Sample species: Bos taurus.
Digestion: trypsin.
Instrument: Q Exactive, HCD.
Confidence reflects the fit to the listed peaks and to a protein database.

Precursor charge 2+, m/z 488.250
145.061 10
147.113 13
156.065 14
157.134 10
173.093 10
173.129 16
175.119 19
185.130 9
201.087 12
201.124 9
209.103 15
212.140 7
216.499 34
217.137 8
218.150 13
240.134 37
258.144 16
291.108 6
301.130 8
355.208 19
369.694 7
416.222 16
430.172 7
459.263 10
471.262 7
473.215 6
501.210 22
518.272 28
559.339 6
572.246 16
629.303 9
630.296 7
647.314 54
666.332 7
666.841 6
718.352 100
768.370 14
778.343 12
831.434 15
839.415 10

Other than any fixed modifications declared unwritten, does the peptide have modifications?
No modification to report.

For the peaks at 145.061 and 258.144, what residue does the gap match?
The separation is 113.083, consistent with leucine or isoleucine (L/I) at residue mass 113.084.

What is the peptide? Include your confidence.
GSLAEYHAK, 99%

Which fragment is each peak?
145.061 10 b2+
147.113 13 y1+
156.065 14 ?
157.134 10 int. LA-CO
173.093 10 int. AE-CO
173.129 16 ?
175.119 19 ?
185.130 9 int. LA
201.087 12 int. AE
201.124 9 y2-NH3+
209.103 15 int. HA
212.140 7 ?
216.499 34 ?
217.137 8 ?
218.150 13 y2+
240.134 37 b3-H2O+
258.144 16 b3+
291.108 6 ?
301.130 8 int. YH
355.208 19 y3+
369.694 7 ?
416.222 16 y7++
430.172 7 int. EYH
459.263 10 ?
471.262 7 ?
473.215 6 ?
501.210 22 int. AEYH
518.272 28 y4+
559.339 6 ?
572.246 16 ?
629.303 9 y5-H2O+
630.296 7 y5-NH3+
647.314 54 y5+
666.332 7 ?
666.841 6 ?
718.352 100 y6+
768.370 14 ?
778.343 12 ?
831.434 15 y7+
839.415 10 ?

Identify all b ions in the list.
b2 and b3.